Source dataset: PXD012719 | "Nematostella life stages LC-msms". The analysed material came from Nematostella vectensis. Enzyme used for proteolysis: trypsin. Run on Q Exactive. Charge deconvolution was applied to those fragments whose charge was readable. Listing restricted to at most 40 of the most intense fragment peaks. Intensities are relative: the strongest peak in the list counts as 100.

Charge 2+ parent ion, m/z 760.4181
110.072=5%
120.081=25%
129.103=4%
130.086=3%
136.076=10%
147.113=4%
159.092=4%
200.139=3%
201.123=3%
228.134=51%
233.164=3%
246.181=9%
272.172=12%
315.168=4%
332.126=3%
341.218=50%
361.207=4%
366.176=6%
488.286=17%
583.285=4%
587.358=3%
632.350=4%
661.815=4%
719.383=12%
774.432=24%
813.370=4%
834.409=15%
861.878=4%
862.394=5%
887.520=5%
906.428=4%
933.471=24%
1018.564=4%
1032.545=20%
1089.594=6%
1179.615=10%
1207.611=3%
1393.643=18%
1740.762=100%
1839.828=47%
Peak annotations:
m/z 272.172: y2 +PR
m/z 632.350: y5 +VNF
m/z 719.383: y6 +S
m/z 834.409: y7 +D
m/z 933.471: y8 +V
m/z 1032.545: y9 +V
m/z 1179.615: y10 +F
m/z 228.134: b2 +(carb)-AI
m/z 341.218: b3 +L
m/z 488.286: b4 +F
m/z 587.358: b5 +V
m/z 200.139: a2
m/z 120.081: imm(F)
Match: (carb)-AILFVVDSVNFPR (85%)
Modifications: carbamylation on the N-terminus | Formula: C71H110N18O19 | Calculated mass: 1518.8195 Da | Precursor mass error: +1.4 ppm | Cleavages seen: 8 of 12 | Source protein: ADP-ribosylation factor-related protein 1 (NEMVEDRAFT_v1g79420, A7REZ8) | Protein's organism: Nematostella vectensis | Precursor neutral mass: 1518.822 Da | Residues whose order the peaks leave open: A1-I2, V9-F11, P12-R13